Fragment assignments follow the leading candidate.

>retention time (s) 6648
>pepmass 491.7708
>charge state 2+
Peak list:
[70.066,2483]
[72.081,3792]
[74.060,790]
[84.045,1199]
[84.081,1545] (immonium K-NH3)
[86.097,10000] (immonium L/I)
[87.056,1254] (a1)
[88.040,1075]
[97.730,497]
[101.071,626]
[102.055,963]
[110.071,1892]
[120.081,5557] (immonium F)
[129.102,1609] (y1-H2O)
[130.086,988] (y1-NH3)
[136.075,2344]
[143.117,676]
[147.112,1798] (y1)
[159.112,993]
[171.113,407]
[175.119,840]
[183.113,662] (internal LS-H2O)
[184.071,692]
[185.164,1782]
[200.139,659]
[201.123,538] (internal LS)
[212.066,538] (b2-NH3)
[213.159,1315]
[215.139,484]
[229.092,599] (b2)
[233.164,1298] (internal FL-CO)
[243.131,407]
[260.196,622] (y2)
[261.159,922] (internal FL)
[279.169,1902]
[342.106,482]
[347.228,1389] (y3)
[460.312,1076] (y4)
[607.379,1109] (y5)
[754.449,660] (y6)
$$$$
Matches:
#1 NNFFLSLK, 0.99
Mods: none
Molecular formula: C47H71N11O12
Precursor mass error: -1.3 ppm
Bond coverage: 6 of 7
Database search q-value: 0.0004
Protein match: Alpha-N-acetylneuraminate alpha-2,8-sialyltransferase ST8SIA3 (St8sia3, Q64689)
Residues: 229-236
Protein's organism: Mus musculus
Observed mass: 981.527 Da

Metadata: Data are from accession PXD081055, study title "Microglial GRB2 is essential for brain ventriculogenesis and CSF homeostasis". The sample derives from Mus musculus. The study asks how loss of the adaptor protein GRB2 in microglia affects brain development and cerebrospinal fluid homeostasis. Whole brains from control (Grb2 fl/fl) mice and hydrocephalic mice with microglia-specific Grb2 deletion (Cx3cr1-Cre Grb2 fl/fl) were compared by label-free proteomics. Enzymatic digestion was performed using trypsin. Instrument: Q Exactive Plus; fragmentation: HCD.